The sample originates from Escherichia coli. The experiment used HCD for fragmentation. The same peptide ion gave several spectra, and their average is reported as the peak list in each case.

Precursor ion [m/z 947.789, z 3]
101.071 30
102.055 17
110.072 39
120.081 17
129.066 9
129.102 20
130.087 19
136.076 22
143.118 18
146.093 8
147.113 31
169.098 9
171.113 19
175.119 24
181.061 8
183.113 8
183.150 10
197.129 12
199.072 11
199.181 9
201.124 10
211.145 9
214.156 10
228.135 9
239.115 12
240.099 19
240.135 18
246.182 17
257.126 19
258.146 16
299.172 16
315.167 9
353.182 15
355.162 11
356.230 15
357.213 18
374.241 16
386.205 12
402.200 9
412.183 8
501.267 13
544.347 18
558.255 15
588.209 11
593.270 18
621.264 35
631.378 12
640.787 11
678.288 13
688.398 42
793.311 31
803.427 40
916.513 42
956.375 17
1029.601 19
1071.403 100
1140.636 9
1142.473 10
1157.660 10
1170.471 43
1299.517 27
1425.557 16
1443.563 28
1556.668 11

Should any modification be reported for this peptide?
Yes, this peptide carries cyclisation to pyroglutamate on Q1 and deamidation on N3.

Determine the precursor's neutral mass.
2840.345 Da, obtained as 3 × (m/z − 1.00728).

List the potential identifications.
Q(-17.03)SN(+0.98)GLHGDYDVESGLQQLLDGSGLQVK
Reliability: 0.99
Other possibilities: none

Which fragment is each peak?
immonium Q 101.071 | immonium E 102.055 | immonium H 110.072 | y1-18 129.102 | y1-17 130.087 | immonium Y 136.076 | internal-GL-28 143.118 | y1 147.113 | internal-GL 171.113 | b2-18 181.061 | b2 199.072 | internal-QV 228.135 | internal-SGL-18 240.135 | y2 246.182 | internal-QQ 257.126 | internal-SGL 258.146 | internal-GLQ 299.172 | internal-GSGL 315.167 | y3-18 356.230 | y3-17 357.213 | y3 374.241 | internal-SGLQ 386.205 | y5 544.347 | a6 593.270 | b6 621.264 | y6 631.378 | b7 678.288 | y7 688.398 | b8 793.311 | y8 803.427 | y9 916.513 | b9 956.375 | y10 1029.601 | b10 1071.403 | y11-17 1140.636 | a11 1142.473 | y11 1157.660 | b11 1170.471 | b12 1299.517 | b14-18 1425.557 | b14 1443.563

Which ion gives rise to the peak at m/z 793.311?
The ion at m/z 793.311 is b8, corresponding to the first 8 residues (QSNGLHGD), charge 1+.

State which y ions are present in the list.
y1, y2, y3, y5, y6, y7, y8, y9, y10 and y11.